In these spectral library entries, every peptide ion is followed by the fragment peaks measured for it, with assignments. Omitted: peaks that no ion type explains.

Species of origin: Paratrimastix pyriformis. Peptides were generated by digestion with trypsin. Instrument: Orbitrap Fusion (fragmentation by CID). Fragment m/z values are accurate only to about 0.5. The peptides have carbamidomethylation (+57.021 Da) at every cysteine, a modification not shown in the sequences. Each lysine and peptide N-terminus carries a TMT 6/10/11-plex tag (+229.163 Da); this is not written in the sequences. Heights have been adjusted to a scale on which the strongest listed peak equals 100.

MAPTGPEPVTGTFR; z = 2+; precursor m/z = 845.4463
333.32 = 24 (a1)
361.23 = 66 (b1)
362.18 = 19 (b1+i)
404.22 = 20 (a2)
432.28 = 100 (b2)
433.21 = 29 (b2+i)
480.27 = 6 (y4)
564.40 = 6 (y5-NH3)
630.31 = 23 (b4)
631.43 = 8 (b4+i)
665.78 = 20 (y13²⁺)
687.49 = 24 (b5)
688.60 = 10 (b5+i)
777.43 = 69 (y7)
836.81 = 44 (precursor-H2O²⁺)
885.49 = 7 (a7)
913.52 = 52 (b7)
1003.53 = 17 (y9)
1060.66 = 21 (y10)
1109.63 = 13 (b9)
1161.72 = 9 (y11)
1240.77 = 7 (y12-H2O)
1241.75 = 12 (y12-NH3)
1242.76 = 5 (y12-NH3+i)
1258.76 = 91 (y12)
1329.80 = 28 (y13)
1515.79 = 6 (b13)
P(correct): 99%

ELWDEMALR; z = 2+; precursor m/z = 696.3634
331.39 = 4 (a1)
359.32 = 18 (y3 or b1)
472.29 = 17 (b2)
473.23 = 7 (b2+i)
490.28 = 25 (y4)
619.26 = 86 (y5)
658.65 = 49 (b3)
687.47 = 47 (precursor-H2O²⁺)
734.25 = 9 (y6)
773.37 = 100 (b4)
902.49 = 43 (b5)
920.37 = 18 (y7)
1033.63 = 34 (y8)
1104.66 = 31 (b7)
1217.88 = 17 (b8)
P(correct): 99%